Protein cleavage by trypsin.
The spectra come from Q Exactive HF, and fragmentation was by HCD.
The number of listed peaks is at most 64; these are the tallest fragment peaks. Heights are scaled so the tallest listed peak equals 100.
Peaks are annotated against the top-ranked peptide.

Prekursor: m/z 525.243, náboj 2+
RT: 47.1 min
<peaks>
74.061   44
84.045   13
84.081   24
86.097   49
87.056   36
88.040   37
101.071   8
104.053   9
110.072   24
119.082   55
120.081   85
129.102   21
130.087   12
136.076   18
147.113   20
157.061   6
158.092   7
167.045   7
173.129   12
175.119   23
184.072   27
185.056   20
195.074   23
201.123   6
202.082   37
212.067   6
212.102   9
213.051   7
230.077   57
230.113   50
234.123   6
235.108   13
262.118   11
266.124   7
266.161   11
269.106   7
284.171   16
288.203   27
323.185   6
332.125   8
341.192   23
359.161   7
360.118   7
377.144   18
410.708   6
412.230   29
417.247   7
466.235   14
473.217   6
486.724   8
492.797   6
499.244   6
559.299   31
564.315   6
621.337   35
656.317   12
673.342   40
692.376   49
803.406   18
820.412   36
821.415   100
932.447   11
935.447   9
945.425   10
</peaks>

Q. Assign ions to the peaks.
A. 84.081 [Imm-K-NH3], 87.056 [a1], 88.040 [Imm-D], 110.072 [Imm-H], 120.081 [Imm-F], 129.102 [y1-H2O], 130.087 [y1-NH3], 147.113 [y1], 202.082 [a2], 212.067 [b2-H2O], 213.051 [b2-NH3], 230.077 [b2], 266.124 [int AGH], 266.161 [y2-H2O], 284.171 [y2], 323.185 [y3-H2O], 341.192 [y3], 360.118 [b3-NH3], 377.144 [b3], 410.708 [y7^2+], 412.230 [y4], 559.299 [y5], 656.317 [y6-NH3], 673.342 [y6], 820.412 [y7], 935.447 [y8]

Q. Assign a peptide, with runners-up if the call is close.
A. NDFNFAGHK
Probability correct: 99%
Competing matches: none

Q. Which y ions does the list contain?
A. y1, y2, y3, y4, y5, y6, y7 and y8.